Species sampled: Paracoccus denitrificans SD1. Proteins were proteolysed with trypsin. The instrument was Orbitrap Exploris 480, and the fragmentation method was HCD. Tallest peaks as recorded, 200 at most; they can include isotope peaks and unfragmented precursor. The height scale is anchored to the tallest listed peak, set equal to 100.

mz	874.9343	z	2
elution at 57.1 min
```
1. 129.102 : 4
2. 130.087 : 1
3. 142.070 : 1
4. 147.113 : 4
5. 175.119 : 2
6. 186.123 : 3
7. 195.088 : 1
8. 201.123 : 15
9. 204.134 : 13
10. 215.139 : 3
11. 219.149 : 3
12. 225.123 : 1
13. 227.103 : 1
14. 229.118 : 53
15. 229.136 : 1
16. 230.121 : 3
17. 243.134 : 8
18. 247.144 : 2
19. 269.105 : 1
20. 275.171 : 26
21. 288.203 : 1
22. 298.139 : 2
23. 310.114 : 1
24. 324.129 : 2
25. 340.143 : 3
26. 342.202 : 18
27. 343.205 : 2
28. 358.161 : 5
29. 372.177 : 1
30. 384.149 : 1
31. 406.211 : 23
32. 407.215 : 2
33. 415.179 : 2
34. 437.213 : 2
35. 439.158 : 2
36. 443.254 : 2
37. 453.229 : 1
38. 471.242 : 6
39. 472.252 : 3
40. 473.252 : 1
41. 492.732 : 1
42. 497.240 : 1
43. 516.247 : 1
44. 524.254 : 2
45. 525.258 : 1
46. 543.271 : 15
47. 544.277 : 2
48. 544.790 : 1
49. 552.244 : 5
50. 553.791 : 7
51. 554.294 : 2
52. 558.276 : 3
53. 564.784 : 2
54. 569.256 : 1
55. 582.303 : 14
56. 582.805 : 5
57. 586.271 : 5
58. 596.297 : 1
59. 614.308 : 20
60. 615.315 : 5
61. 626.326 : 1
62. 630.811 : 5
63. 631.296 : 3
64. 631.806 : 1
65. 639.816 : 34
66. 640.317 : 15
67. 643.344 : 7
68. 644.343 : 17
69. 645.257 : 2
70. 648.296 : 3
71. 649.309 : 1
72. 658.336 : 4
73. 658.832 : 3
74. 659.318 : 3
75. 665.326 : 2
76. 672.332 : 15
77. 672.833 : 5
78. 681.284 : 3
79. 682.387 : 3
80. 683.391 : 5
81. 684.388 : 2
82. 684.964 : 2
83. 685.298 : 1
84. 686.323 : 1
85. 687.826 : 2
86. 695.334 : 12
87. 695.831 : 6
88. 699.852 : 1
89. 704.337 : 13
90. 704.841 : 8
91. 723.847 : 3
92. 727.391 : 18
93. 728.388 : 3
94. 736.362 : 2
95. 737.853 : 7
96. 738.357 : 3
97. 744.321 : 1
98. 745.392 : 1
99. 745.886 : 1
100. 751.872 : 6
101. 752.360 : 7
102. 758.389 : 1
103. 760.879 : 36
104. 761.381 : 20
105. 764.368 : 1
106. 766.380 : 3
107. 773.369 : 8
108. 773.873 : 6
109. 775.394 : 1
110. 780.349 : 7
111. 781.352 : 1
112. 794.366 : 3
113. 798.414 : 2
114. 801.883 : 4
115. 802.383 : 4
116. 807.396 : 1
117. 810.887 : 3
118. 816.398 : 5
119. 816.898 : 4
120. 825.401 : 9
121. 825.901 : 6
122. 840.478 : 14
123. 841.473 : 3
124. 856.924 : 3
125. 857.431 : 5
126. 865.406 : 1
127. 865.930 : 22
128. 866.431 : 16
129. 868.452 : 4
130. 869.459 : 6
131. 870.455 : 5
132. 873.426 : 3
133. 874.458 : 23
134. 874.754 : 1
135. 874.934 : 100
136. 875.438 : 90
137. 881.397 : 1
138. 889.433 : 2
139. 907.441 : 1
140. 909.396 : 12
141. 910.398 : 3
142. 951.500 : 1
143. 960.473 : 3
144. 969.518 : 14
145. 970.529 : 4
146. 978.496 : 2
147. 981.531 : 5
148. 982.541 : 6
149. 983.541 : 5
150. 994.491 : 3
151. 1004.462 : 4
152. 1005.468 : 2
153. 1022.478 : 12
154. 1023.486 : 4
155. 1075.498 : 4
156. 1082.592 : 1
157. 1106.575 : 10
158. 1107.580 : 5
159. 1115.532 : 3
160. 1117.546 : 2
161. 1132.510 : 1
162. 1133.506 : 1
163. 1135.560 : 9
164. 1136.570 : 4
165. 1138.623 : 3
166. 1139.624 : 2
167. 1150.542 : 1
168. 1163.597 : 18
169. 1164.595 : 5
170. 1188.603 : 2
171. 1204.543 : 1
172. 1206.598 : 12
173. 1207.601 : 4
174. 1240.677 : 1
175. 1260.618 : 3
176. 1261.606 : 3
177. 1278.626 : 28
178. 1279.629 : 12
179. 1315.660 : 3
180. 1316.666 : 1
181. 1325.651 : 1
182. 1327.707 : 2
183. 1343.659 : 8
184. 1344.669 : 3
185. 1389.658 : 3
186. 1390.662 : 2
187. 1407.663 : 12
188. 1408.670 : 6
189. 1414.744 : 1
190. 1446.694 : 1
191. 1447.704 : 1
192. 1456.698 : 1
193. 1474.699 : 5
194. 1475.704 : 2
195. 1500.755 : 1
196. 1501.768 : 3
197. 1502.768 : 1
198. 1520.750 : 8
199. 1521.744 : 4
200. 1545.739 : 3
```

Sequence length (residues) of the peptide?
16 amino acid residues.

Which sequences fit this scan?
1. VELEN[Deamidated]GHEIIAHMAGK (prob. 99%)

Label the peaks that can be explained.
y1-H2O (129.102); y1-NH3 (130.087); y1 (147.113); y2-H2O (186.123); GH internal (195.088); a2 (201.123); y2 (204.134); EL-CO internal (215.139); EL-H2O internal (225.123); b2 (229.118); b2 iso1 (230.121); EL internal (243.134); HM internal (269.105); y3 (275.171); N[Deamidated]GH internal (310.114); GHE internal (324.129); AHM internal (340.143); b3 (342.202); b3 iso1 (343.205); LEN[Deamidated] internal (358.161); ELE internal (372.177); y4 (406.211); y4 iso1 (407.215); LEN[Deamidated]G internal (415.179); GHEI internal (437.213); EN[Deamidated]GH internal (439.158); b4-H2O (453.229); b4 (471.242); y5 (543.271); y5 iso1 (544.277); y10-H2O 2+ (544.790); y10 2+ (553.791); y10 2+ iso1 (554.294); a5 (558.276); y11 2+ (582.303); y11 2+ iso1 (582.805); b5 (586.271); y6 (614.308); y6 iso1 (615.315); y12-H2O 2+ (630.811); y12-NH3 2+ (631.296); y12 2+ (639.816); y12 2+ iso1 (640.317); b12 2+ (672.332); b12 2+ iso1 (672.833); y13-H2O 2+ (695.334); y13-H2O 2+ iso1 (695.831); y13 2+ (704.337); y13 2+ iso1 (704.841); y7 (727.391); b13 2+ (737.853); b13 2+ iso1 (738.357); y14-H2O 2+ (751.872); y14-NH3 2+ (752.360); y14 2+ (760.879); y14 2+ iso1 (761.381); b14-H2O 2+ (764.368); b14 2+ (773.369); b14 2+ iso1 (773.873); b7 (780.349); b7 iso1 (781.352); b15 2+ (801.883); b15 2+ iso1 (802.383); y15-H2O 2+ (816.398); y15-H2O 2+ iso1 (816.898); y15 2+ (825.401); y15 2+ iso1 (825.901); y8 (840.478); p-H2O 2+ (865.930); p-H2O 2+ iso1 (866.431); p 2+ (874.934); p 2+ iso1 (875.438); a8 (881.397); b8 (909.396); b8 iso1 (910.398); y9-H2O (951.500); y9 (969.518); y9 iso1 (970.529); b9-H2O (1004.462); b9-H2O iso1 (1005.468); b9 (1022.478); b9 iso1 (1023.486); y10 (1106.575); y10 iso1 (1107.580); b10-H2O (1117.546); b10 (1135.560); b10 iso1 (1136.570); y11 (1163.597); y11 iso1 (1164.595); b11 (1206.598); b11 iso1 (1207.601); y12-H2O (1260.618); y12-NH3 (1261.606); y12 (1278.626); y12 iso1 (1279.629); a12 (1315.660); a12 iso1 (1316.666); b12-H2O (1325.651); b12 (1343.659); b12 iso1 (1344.669); y13-H2O (1389.658); y13-H2O iso1 (1390.662); y13 (1407.663); y13 iso1 (1408.670); a13 (1446.694); a13 iso1 (1447.704); b13-H2O (1456.698); b13 (1474.699); b13 iso1 (1475.704); y14 (1520.750); y14 iso1 (1521.744); b14 (1545.739)